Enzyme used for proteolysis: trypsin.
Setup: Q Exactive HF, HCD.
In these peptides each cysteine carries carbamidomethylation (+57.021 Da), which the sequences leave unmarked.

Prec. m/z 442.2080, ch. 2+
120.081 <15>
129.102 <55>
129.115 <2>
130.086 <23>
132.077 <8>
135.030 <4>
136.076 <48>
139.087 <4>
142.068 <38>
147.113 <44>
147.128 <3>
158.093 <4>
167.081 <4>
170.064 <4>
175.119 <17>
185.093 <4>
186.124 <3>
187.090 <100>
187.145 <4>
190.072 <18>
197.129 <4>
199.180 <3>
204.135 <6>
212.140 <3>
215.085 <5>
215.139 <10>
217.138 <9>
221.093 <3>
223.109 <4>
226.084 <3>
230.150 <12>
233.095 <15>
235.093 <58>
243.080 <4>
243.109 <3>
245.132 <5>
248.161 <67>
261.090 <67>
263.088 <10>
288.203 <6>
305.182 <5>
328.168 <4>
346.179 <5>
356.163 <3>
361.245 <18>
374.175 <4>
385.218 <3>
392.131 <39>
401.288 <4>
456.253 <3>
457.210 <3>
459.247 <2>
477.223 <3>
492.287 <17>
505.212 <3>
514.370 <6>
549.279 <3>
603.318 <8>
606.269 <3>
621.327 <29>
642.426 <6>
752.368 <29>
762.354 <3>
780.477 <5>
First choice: MMEMITK
Estimated probability: 99%
Elemental formula: C36H66N8O11S3
Theoretical neutral mass: 882.4013 Da
Matched intensity: 47%
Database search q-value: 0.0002
Peak labels: 248.161 y2, 235.093 a2, 129.102 y1-H2O, 147.113 y1, 392.131 b3, 752.368 y6, 621.327 y5, 130.086 y1-NH3, 361.245 y3, 492.287 y4, 230.150 y2-H2O, 263.088 b2, 603.318 y5-H2O, 346.179 internal-MIT, 328.168 internal-MIT-H2O, 374.175 internal-EMI, 356.163 internal-EMI-H2O, 505.212 internal-MEMI